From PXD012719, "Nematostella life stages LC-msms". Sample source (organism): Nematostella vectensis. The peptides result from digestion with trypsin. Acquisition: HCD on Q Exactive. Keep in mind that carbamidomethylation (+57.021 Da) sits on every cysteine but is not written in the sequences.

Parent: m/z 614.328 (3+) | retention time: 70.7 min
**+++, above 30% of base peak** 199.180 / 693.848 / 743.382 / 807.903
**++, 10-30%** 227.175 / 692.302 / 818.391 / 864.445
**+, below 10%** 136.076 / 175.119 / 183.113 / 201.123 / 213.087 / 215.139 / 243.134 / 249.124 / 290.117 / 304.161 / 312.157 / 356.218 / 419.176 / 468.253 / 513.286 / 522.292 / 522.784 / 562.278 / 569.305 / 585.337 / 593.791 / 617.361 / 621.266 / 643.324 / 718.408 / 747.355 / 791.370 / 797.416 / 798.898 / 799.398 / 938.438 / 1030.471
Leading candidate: LLEVTVRPDAGQCNLR [0.99]
Chemical formula: C77H133N25O25S
Calculated mass: 1839.9625 Da
Share of listed intensity explained: 82%
Backbone bonds with an ion: 11 of 15
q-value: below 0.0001
From protein: Importin N-terminal domain-containing protein (NEMVEDRAFT_v1g182805, A7RWP4)
Position in protein: 509-524
Peak annotations:
y1: 175.119
internal-VT-18: 183.113
a2: 199.180
internal-VT: 201.123
internal-PD: 213.087
internal-LE-28: 215.139
b2: 227.175
internal-LE: 243.134
b3: 356.218
internal-VRPD: 468.253
y4: 562.278
y10^2: 593.791
y11^2: 643.324
y12^2: 693.848
y13^2: 743.382
y6: 747.355
y14-18^2: 798.898
y14-18^2 isotope: 799.398
y14^2: 807.903
y7: 818.391
y15^2: 864.445
y9: 1030.471